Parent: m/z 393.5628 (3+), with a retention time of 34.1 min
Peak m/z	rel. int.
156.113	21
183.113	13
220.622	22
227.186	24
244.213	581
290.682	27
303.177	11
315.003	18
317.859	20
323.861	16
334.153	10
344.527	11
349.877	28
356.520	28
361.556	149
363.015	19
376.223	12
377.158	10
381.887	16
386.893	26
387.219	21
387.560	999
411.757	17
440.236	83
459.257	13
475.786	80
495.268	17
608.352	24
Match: EVQRILHQR, probability 0.99
Mods: none
Formula: C50H87N19O14
Calculated mass: 1177.6680 Da
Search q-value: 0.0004
Taxon: Homo sapiens
Order not fixed by the main ion series: E1-V2, R4-L6, Q8-R9
Annotation:
303.177 → y(2)
440.236 → y(3)
220.622 → y(3)^2
411.757 → y(6)^2
475.786 → y(7)^2
495.268 → b(4)-H2O
608.352 → b(5)-H2O
387.560 → parent-H2O^3

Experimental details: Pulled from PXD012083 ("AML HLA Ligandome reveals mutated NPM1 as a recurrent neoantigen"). The sample is from Homo sapiens. These peptides were analyzed without prior protease digestion. MS2 fragmentation method: CID.